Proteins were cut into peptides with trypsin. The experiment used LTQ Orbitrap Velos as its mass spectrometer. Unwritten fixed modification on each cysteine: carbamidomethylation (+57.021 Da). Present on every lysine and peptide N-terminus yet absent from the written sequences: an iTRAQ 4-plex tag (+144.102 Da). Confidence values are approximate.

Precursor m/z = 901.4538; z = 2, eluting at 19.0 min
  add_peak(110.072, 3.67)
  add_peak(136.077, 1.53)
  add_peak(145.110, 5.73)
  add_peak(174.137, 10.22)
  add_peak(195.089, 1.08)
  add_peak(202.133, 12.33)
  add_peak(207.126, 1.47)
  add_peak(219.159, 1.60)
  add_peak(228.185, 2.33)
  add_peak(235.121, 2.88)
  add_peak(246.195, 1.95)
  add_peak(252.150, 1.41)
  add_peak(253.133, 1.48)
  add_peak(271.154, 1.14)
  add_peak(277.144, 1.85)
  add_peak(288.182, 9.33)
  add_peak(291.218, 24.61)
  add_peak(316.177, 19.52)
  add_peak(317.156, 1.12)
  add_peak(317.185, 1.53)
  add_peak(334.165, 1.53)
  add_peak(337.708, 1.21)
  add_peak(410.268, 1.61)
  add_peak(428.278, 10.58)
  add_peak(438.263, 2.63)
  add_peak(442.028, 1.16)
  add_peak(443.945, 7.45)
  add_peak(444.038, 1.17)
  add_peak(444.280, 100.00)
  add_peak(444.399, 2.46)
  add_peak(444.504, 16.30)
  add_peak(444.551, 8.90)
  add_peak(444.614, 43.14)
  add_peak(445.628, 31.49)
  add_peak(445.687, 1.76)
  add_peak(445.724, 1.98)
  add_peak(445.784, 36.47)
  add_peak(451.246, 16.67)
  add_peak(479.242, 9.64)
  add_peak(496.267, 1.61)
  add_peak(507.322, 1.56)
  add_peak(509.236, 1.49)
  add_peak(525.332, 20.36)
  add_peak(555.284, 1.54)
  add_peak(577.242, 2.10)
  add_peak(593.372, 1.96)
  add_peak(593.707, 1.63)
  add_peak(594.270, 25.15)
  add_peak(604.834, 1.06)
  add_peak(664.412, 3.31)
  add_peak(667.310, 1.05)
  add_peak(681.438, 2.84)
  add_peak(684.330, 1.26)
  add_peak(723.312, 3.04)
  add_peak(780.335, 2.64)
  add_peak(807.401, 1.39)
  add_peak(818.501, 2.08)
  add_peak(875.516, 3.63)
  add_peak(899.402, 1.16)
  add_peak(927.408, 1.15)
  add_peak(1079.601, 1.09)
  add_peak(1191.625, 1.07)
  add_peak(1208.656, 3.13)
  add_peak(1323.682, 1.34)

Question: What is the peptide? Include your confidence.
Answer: {"GNYDEGFGHRPHK": "high, 99%"}

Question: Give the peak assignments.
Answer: 291.218: y(1), 428.278: y(2), 525.332: y(3), 681.438: y(4), 818.501: y(5), 875.516: y(6), 438.263: y(6)^2, 1079.601: y(8), 1208.656: y(9), 604.834: y(9)^2, 1323.682: y(10), 202.133: b(1), 316.177: b(2), 479.242: b(3), 594.270: b(4), 723.312: b(5), 780.335: b(6), 927.408: b(7), 410.268: y(2)-H2O, 507.322: y(3)-H2O, 664.412: y(4)-NH3, 1191.625: y(9)-NH3, 577.242: b(4)-NH3, 174.137: a(1), 288.182: a(2), 451.246: a(3), 110.072: immonium H, 136.077: immonium Y, 145.110: tag ion